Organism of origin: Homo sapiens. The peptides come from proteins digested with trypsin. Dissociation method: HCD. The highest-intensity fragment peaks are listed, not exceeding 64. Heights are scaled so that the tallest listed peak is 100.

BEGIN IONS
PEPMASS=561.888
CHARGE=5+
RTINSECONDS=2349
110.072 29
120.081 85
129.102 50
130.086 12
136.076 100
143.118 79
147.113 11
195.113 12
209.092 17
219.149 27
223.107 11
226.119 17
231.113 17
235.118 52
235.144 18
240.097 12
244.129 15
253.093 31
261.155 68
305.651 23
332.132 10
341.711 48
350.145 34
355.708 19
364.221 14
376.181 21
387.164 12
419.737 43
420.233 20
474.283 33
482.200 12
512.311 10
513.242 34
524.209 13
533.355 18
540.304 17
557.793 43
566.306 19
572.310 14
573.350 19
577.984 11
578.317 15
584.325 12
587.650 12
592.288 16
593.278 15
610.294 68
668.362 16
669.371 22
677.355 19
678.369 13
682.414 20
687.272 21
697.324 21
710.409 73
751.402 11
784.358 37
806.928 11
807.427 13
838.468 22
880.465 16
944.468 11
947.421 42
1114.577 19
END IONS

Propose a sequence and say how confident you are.
GIFRVHQFEKIEQFVYSSPHDNK
Chance of being right: 99%
Lower-ranked matches: none

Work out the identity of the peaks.
110.072	immonium H
120.081	immonium F
129.102	y1-H2O
130.086	y1-NH3
136.076	immonium Y
143.118	a2
147.113	y1
235.118	internal PH
244.129	y2-NH3
253.093	internal HD
261.155	y2
305.651	y5^2
350.145	internal PHD
355.708	b6^2
376.181	y3
419.737	b7^2
474.283	b4
513.242	y4
540.304	internal FRVH
557.793	b9^2
573.350	b5
592.288	y5-H2O
610.294	y5
669.371	b11-H2O^2
682.414	a6
697.324	y6
710.409	b6
784.358	y7
806.928	b13^2
807.427	b13^2+i
838.468	b7
880.465	b14^2
947.421	y8
1114.577	b9

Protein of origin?
Serine--tRNA ligase, cytoplasmic (SARS1, P49591), residues 314 to 336.

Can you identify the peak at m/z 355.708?
Identity of m/z 355.708: b6^2 - the first 6 residues (GIFRVH), charge 2+.